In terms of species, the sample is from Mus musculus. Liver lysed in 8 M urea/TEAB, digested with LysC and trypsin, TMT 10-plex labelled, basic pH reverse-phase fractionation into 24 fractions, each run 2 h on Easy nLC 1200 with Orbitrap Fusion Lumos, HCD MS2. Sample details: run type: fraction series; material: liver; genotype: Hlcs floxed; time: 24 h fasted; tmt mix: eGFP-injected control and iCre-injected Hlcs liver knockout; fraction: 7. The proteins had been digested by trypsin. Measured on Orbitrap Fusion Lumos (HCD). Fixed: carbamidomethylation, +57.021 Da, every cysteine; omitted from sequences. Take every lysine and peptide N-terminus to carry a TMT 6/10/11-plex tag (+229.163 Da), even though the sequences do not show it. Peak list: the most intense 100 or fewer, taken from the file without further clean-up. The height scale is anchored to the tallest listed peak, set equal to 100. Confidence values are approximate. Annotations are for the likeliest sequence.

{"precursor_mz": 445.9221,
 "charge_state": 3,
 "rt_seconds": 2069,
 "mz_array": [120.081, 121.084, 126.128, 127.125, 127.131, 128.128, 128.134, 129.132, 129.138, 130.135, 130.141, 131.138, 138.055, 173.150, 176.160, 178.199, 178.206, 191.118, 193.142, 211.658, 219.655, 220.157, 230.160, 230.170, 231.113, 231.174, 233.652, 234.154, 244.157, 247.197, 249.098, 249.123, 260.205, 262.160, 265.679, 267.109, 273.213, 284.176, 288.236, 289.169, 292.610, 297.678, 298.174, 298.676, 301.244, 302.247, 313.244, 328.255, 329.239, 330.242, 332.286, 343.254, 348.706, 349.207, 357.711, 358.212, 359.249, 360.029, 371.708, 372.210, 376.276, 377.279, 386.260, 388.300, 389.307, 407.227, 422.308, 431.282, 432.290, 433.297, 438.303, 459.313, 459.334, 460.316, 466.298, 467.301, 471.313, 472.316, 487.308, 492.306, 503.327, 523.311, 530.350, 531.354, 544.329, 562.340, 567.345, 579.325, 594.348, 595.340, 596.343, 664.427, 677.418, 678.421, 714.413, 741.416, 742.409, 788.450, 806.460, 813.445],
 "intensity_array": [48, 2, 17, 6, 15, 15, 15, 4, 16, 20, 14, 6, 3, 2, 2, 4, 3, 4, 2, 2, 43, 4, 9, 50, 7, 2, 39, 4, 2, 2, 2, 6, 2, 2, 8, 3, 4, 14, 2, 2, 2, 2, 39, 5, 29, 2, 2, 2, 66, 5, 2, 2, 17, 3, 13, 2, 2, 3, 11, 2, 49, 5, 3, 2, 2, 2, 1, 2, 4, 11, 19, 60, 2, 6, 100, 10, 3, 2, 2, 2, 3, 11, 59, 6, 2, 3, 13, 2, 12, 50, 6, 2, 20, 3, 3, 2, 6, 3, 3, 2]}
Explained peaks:
ion	m/z
imm(F)	120.081
imm(F) iso1	121.084
reporter	126.128
reporter	127.125
reporter	127.131
reporter	128.128
reporter	128.134
reporter	129.132
reporter	129.138
reporter	130.135
reporter	130.141
reporter	131.138
y2-64^2	230.160
tag ion	230.170
tag ion iso1	231.174
b2^2	233.652
b2^2 iso1	234.154
internal HE-18	249.098
y2^2	262.160
y3-64^2	265.679
internal HE	267.109
b3-18^2	289.169
y3^2	297.678
b3^2	298.174
b3^2 iso1	298.676
a1	301.244
a1 iso1	302.247
b1	329.239
b1 iso1	330.242
y1-17	359.249
b4^2	371.708
b4^2 iso1	372.210
y1	376.276
y1 iso1	377.279
b5^2	407.227
a2	438.303
y2-64	459.313
y2-64 iso1	460.316
b2	466.298
b2 iso1	467.301
y2	523.311
y3-64	530.350
y3-64 iso1	531.354
a3	567.345
y3	594.348
b3	595.340
b3 iso1	596.343
y4-64	677.418
y4-64 iso1	678.421
a4	714.413
y4	741.416
b4	742.409
y5-64	806.460
b5	813.445
Assignment: VHEFAM[Oxidation]K
Probability: 99%
Other candidates: none
Molecular formula: C55[13C]8H100N12[15N]2O15S
Precursor mass error: +1.7 ppm
Explained intensity: 82%
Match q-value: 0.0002
Organism: Mus musculus
Stretches of unproven order: none